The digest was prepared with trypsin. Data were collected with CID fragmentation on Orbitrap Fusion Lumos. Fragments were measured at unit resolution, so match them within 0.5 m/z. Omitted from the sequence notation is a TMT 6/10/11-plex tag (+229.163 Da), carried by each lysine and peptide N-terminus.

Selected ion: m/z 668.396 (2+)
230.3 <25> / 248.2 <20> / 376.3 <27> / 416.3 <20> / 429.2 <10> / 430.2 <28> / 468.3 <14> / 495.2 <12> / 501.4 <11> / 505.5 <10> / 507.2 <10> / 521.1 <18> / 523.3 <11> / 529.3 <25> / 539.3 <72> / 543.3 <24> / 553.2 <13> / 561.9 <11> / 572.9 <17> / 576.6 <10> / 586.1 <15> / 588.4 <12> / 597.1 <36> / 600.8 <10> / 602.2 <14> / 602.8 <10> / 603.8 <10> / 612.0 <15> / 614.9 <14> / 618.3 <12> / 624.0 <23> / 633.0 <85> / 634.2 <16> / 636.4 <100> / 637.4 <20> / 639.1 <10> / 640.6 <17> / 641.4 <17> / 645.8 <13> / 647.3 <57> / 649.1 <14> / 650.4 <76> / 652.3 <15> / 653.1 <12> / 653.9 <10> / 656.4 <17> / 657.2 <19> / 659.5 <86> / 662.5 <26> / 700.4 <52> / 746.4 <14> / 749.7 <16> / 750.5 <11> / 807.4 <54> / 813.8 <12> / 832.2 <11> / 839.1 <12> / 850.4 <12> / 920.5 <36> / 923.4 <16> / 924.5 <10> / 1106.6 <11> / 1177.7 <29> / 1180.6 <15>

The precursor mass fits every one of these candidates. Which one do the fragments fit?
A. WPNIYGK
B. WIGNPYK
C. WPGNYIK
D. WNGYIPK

Candidate B: WIGNPYK. Counting the matched b and y ions gives 3 for A, 10 for B, 4 for C and 6 for D.

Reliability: 99%
Ion assignments:
ion	m/z
y1	376.3
b1	416.3
a2	501.4
b2	529.3
y2	539.3
y3-H2O	618.3
y3	636.4
y3 isotope	637.4
parent-H2O 2+	659.5
b4	700.4
y5	807.4
y6	920.5